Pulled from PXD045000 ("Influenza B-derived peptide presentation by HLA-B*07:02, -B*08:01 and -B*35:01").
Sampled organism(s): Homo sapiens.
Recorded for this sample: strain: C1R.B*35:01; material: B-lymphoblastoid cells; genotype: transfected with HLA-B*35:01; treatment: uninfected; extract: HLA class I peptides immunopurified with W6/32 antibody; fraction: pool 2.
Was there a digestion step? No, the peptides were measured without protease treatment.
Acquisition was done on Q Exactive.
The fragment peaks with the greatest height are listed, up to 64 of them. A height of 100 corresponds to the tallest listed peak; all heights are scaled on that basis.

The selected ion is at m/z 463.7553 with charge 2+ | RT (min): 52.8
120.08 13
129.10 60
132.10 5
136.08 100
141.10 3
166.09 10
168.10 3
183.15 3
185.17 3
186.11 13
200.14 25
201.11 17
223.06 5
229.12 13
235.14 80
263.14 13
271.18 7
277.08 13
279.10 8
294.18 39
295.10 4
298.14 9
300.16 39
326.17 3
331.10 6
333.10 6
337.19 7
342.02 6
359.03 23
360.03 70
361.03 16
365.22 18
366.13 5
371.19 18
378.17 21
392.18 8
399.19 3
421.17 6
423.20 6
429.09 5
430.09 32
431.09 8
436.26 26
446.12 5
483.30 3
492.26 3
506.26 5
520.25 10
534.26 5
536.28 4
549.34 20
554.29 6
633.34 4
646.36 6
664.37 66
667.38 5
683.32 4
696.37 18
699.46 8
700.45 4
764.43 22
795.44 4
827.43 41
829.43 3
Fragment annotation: 136.08 (Y immonium) | 166.09 (y1) | 200.14 (internal AK) | 229.12 (internal DI) | 235.14 (a2) | 263.14 (b2) | 271.18 (internal AAK) | 279.10 (internal YD) | 294.18 (y2) | 300.16 (internal DIA) | 365.22 (y3) | 371.19 (internal DIAA) | 378.17 (b3) | 392.18 (internal YDI) | 436.26 (y4) | 549.34 (y5) | 646.36 (y6-H2O) | 664.37 (y6) | 827.43 (y7)
Proposed sequence: VYDIAAKF
P(correct): 99%
PTMs: none; Formula: C45H67N9O12; Theoretical neutral mass: 925.4909 Da; Error: +5.5 ppm; Share of listed intensity explained: 55%; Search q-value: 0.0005; Neutral mass: 925.496 Da; Stretches of unproven order: none